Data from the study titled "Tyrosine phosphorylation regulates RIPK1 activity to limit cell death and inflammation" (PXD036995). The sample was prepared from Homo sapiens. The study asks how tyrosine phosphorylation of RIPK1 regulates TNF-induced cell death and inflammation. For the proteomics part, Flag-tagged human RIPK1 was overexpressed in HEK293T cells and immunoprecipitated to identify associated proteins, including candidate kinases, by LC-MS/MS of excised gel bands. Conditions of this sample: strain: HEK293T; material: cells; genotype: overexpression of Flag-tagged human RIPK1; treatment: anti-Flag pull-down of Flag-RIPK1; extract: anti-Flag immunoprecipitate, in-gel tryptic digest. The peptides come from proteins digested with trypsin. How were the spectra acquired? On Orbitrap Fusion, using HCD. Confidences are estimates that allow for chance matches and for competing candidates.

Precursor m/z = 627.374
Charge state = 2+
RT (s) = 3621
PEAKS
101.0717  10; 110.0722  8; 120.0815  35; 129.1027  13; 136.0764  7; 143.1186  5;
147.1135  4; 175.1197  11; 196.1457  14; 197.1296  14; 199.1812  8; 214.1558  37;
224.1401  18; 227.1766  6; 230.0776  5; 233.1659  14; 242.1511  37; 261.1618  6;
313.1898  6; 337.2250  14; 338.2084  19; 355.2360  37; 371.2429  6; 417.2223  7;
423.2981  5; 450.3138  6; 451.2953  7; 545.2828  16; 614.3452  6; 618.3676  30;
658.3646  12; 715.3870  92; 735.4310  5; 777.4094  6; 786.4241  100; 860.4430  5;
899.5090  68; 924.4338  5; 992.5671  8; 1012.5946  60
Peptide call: QLLLQLNQQR [99%]
Molecular formula: C54H96N18O16
Calculated mass: 1252.7252 Da
Explained intensity: 64%
Species: Homo sapiens
Stretches of unproven order: Q1-L2, N7-Q9
Matched peaks: 786.4241 = y6, 899.5090 = y7, 1012.5946 = y8, 214.1558 = a2, 355.2360 = b3, 242.1511 = b2, 618.3676 = parent-H2O++, 338.2084 = b3-NH3, 224.1401 = b2-H2O, 545.2828 = y4, 337.2250 = b3-H2O, 658.3646 = y5, 175.1197 = y1, 101.0717 = a1, 199.1812 = int. LL-CO, 451.2953 = b4-NH3, 227.1766 = int. LL, 450.3138 = b4-H2O